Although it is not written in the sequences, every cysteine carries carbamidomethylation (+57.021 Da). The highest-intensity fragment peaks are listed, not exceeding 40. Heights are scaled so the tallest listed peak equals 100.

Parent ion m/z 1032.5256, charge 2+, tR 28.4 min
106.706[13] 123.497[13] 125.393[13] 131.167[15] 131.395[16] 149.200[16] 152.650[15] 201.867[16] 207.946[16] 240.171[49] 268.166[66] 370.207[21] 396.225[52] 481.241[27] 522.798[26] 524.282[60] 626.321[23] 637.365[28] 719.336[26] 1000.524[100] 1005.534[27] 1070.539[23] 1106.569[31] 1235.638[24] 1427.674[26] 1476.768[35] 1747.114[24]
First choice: [Delta:H(2)C(2)]-LQQQLQETGFKGEEM[Oxidation]KK
Confidence in the match: 40%
Other candidates: none of these, probability 60%
Marked peaks: [(240.171, "a2"), (268.166, "b2"), (370.207, "int QQL"), (396.225, "b3"), (524.282, "b4"), (637.365, "b5"), (719.336, "y6-H2O"), (1000.524, "p-CH4SO^2+"), (1005.534, "y9-CH4SO"), (1427.674, "y12"), (1476.768, "y13-CH4SO")]

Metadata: This sample is of Prevotella intermedia ATCC 25611 = DSM 20706 origin. Experimental condition: strain: ATCC 25611. Proteolytic enzyme: trypsin. These spectra were measured on Orbitrap Fusion Lumos.